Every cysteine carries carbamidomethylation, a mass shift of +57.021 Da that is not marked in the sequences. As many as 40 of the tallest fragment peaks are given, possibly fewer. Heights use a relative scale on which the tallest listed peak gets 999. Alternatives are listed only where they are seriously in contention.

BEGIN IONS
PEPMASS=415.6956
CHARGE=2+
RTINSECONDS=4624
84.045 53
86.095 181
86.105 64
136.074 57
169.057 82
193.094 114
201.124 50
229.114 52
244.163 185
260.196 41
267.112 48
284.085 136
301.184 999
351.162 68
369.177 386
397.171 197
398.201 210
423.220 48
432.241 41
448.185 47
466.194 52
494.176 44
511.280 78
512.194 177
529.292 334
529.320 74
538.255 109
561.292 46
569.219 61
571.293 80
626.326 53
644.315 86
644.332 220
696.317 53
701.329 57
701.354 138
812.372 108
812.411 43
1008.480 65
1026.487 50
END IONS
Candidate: EGDLDGPK
Match confidence: 0.99
Modified residues: none | Chemical formula: C34H55N9O15 | Intensity explained: 57% | Order taken from the database: E1-G2, L4-D5, P7-K8
What each peak is:
| m/z | ion |
|---|---|
| 244.163 | y2 +PK |
| 301.184 | y3 +G |
| 529.292 | y5 +LD |
| 644.315 | y6 +D |
| 398.201 | y4-H2O |
| 511.280 | y5-H2O |
| 169.057 | b2-H2O |
| 284.085 | b3-H2O |
| 397.171 | b4-H2O |
| 512.194 | b5-H2O |
| 569.219 | b6-H2O |
| 229.114 | internal DL |
| 84.045 | Imm-E-H2O |
| 86.095 | Imm-L/I |

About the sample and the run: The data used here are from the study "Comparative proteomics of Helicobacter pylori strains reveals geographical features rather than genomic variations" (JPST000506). Recorded for this sample: organism: Helicobacter pylori. Digestion enzyme: trypsin.